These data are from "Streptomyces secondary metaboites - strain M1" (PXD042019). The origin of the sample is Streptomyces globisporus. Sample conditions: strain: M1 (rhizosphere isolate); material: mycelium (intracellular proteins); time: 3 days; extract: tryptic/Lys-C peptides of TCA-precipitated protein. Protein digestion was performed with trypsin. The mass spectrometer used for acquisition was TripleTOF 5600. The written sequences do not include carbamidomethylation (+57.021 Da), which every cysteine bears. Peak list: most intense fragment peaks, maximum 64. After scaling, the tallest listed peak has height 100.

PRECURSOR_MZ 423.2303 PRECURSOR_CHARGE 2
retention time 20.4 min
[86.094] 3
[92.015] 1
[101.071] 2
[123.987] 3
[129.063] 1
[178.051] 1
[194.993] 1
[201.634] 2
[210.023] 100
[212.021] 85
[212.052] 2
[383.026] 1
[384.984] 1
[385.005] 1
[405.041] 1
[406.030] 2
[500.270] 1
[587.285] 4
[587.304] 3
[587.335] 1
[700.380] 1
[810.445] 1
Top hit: GALSDRAR
Confidence in the match: 60%
Observed mass: 844.446 Da
Annotation:
86.094 → immonium L/I
101.071 → a2
587.285 → y5-NH3
700.380 → y6-NH3